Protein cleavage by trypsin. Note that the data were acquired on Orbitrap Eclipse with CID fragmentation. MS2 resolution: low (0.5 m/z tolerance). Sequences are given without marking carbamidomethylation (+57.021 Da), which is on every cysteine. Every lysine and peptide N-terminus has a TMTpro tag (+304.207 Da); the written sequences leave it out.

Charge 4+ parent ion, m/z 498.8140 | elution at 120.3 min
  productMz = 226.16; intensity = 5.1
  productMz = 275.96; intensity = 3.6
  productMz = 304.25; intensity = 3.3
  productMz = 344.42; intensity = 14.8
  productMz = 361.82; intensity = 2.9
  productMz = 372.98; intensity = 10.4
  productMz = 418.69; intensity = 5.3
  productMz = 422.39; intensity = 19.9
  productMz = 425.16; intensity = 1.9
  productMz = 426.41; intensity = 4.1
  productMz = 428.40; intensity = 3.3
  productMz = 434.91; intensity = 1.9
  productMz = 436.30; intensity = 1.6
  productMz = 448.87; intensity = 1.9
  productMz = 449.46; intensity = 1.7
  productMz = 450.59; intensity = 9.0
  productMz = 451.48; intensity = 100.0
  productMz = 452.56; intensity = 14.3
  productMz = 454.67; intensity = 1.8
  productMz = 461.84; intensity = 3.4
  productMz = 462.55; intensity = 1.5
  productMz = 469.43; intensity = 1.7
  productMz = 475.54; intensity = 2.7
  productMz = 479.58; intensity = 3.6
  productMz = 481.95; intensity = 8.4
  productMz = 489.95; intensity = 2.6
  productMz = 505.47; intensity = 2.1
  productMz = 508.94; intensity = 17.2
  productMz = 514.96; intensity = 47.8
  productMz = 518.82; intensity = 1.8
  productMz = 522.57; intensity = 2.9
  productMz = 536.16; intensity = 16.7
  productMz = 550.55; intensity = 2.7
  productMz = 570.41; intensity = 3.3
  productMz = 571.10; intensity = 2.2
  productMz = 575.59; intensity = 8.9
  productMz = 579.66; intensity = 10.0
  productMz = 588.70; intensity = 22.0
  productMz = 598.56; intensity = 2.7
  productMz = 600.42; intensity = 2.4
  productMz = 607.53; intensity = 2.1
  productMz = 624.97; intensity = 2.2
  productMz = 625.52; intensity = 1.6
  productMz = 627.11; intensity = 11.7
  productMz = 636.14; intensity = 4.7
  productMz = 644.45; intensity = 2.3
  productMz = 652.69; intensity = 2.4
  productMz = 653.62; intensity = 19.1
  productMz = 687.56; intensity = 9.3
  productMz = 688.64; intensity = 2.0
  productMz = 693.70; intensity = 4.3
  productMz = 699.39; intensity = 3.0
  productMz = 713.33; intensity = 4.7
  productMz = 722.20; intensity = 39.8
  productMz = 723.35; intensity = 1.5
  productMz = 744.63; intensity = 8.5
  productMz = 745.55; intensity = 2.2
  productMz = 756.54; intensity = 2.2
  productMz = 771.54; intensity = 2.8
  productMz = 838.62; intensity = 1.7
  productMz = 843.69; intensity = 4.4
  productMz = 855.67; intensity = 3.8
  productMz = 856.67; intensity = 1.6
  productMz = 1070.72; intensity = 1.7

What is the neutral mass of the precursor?
1991.227 Da, where the mass equals 4 times (m/z − 1.00728).

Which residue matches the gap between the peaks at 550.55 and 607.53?
With a residue mass of 57.02, glycine (G) matches the gap of 56.98.

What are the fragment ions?
y1+: 451.48
y2+: 550.55
y2++: 275.96
y3+: 607.53
y4++: 361.82
y8++: 575.59
y9++: 624.97
y10++: 653.62
b2+: 475.54
b3+: 588.70
b4+: 687.56
b4++: 344.42
b5+: 744.63
b5++: 372.98
b6+: 843.69
b6++: 422.39
b7++: 479.58
b8++: 536.16
b9++: 579.66
b10++: 636.14
b11++: 693.70
b12++: 722.20
b13++: 771.54
y10-H2O++: 644.45
b10-H2O++: 627.11
y1+ iso1: 452.56
b4+ iso1: 688.64
b5+ iso1: 745.55

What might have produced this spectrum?
LGLVGVNLSLDGVK (0.99)